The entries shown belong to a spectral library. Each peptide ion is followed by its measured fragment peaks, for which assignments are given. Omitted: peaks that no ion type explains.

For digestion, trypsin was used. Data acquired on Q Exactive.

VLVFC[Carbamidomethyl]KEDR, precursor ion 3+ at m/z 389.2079
112.087 3 imm. R-17
120.081 90 imm. F
133.043 13 imm. C(cam)
158.093 4 y1-17
175.119 49 y1
185.165 72 a2
213.160 15 b2
219.150 22 int. VF-28
247.144 4 int. VF
289.133 6 int. C[Carbamidomethyl]K
290.147 22 y2
308.107 7 int. FC[Carbamidomethyl]
418.174 4 int. C[Carbamidomethyl]KE
419.190 24 y3
530.256 4 y4-17
547.286 40 y4
690.289 15 y5-17
707.317 100 y5
837.360 2 y6-17
854.385 87 y6
953.445 10 y7
Chance of being right: 0.99

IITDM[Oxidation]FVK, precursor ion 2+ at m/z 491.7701
120.081 92 imm. F
129.103 22 y1-18
130.087 15 y1-17
147.113 24 y1
199.181 100 a2
227.176 13 b2
246.181 18 y2
364.118 33 int. TDM[Oxidation]
393.252 17 y3
476.289 22 y4-64
511.186 13 int. TDM[Oxidation]F
540.288 8 y4
692.362 66 y6-64
756.361 40 y6
805.442 18 y7-64
Chance of being right: 0.99

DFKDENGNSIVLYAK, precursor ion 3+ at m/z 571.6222
102.055 8 imm. E
120.081 67 imm. F
129.102 100 y1-18
130.086 28 y1-17
136.076 59 imm. Y
147.113 50 y1
185.165 26 int. IV-28
200.139 24 y2-18
201.124 16 y2-17
213.160 39 int. IV
218.150 60 y2
235.108 74 a2
249.160 18 int. LY-28
277.155 14 int. LY
300.193 10 int. SIV
376.224 13 int. VLY
381.213 64 y3
494.296 41 y4
506.222 9 b4
593.365 79 y5
706.445 7 y6
793.479 11 y7
Chance of being right: 0.99